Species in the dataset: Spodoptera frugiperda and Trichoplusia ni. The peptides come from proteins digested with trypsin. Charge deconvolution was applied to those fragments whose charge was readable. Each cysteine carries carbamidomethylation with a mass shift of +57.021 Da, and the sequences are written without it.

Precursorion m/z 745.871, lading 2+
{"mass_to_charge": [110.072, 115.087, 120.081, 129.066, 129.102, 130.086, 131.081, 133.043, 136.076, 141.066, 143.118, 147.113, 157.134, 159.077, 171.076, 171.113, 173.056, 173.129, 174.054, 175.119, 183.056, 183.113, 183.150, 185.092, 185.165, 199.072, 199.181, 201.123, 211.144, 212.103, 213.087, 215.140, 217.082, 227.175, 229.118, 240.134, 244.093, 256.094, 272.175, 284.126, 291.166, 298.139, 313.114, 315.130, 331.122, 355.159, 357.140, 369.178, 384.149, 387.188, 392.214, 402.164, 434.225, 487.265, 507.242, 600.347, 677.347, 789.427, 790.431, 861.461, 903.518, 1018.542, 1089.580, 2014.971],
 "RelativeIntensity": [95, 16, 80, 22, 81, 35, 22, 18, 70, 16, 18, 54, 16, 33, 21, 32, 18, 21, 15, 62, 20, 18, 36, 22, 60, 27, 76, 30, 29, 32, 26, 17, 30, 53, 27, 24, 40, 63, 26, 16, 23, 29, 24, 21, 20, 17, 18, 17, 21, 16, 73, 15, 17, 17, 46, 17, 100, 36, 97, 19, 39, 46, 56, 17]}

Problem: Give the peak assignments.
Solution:
  147.113 y1 +K
  291.166 y3 +GS
  392.214 y4 +T
  507.242 y5 +D
  677.347 y7 +GL
  790.431 y8 +L
  903.518 y9 +L
  1018.542 y10 +D
  1089.580 y11 +A
  159.077 b2 +AS
  331.122 b4 +N[+0.9840]G
  402.164 b5 +A
  129.102 y1-H2O
  130.086 y1-NH3
  141.066 b2-H2O
  256.094 b3-H2O
  313.114 b4-H2O
  384.149 b5-H2O
  131.081 a2
  244.093 internal-N[+0.9840]GA
  315.130 internal-N[+0.9840]GAA
  387.188 internal-GLDT

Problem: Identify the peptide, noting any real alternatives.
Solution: ASN[+0.9840]GAADLLGLDTGSK
Est. probability: 99%